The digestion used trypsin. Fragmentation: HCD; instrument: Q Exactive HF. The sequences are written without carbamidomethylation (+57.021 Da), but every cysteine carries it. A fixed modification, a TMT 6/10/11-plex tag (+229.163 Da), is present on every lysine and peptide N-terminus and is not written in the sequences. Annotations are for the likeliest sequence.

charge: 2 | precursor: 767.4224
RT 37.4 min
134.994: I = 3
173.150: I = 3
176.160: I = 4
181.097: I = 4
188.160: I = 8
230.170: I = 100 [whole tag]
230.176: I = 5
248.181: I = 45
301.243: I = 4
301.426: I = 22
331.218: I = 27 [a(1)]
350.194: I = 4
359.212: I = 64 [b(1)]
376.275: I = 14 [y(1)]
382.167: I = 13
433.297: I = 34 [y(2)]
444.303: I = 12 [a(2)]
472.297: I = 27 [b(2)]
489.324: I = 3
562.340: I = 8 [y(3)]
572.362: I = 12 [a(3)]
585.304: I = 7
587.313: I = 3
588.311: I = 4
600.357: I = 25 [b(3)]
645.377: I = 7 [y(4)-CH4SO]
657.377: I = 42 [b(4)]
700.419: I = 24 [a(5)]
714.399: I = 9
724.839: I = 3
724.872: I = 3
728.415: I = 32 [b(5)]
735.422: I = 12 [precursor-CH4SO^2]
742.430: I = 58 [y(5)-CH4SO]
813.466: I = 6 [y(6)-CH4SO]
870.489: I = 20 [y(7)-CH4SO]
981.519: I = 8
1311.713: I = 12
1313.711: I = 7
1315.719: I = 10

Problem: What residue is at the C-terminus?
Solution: Lysine, K.

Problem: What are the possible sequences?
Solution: {"ELQGAPM[+15.9949]EGK": "99%"}

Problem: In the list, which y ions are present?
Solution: y1, y2 and y3.